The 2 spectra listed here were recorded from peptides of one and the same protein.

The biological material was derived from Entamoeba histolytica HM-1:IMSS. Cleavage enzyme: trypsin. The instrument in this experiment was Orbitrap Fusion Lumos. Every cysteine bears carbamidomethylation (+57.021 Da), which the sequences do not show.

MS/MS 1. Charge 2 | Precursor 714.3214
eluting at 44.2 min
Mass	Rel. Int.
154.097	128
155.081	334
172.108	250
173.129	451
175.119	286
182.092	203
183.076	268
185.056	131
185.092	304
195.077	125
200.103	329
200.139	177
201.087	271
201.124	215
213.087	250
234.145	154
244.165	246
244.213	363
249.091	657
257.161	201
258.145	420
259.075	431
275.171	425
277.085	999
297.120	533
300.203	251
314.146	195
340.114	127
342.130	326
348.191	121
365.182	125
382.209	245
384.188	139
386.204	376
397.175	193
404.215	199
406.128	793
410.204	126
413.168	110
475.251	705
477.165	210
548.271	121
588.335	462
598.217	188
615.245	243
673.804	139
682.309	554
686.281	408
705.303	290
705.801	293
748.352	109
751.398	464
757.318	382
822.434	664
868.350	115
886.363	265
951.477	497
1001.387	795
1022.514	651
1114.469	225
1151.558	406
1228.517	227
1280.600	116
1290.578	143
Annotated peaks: 275.17 y(2); 404.22 y(3); 475.25 y(4); 588.34 y(5); 751.40 y(6); 822.43 y(7); 951.48 y(8); 1022.51 y(9); 1151.56 y(10); 1280.60 y(11); 277.09 b(2); 406.13 b(3); 477.17 b(4); 257.16 y(2)-H2O; 258.15 y(2)-NH3; 386.20 y(3)-H2O; 213.09 b(2)-CH4SO; 259.08 b(2)-H2O; 342.13 b(3)-CH4SO; 413.17 b(4)-CH4SO; 249.09 a(2); 183.08 int. EA-H2O; 201.09 int. EA; 348.19 int. AYL
Peptide: M(+15.99)EEAEAYLAEQK, almost certain, 99%

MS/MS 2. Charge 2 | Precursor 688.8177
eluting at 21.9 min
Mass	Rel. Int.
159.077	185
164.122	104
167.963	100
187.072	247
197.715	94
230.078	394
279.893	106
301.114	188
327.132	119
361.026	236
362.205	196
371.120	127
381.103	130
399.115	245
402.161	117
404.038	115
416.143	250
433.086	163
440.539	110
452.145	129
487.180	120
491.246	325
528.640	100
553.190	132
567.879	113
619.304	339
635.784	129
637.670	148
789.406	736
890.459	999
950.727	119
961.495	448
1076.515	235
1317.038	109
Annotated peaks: 362.21 y(3); 491.25 y(4); 619.30 y(5); 789.41 y(7); 890.46 y(8); 961.50 y(9); 1076.52 y(10); 187.07 b(2); 301.11 b(3); 416.14 b(4); 487.18 b(5); 399.12 b(4)-NH3; 159.08 a(2); 230.08 int. DN; 402.16 int. NDAT
Peptide: ADNDATVAQESQK, almost certain, 99%

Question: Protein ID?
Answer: TolA-like protein, putative (EHI_052780, C4M3R7).

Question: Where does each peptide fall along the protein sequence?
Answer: ADNDATVAQESQK (262-274), MEEAEAYLAEQK (294-305).

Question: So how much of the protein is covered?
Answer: 7% coverage, from 25 of 340 residues.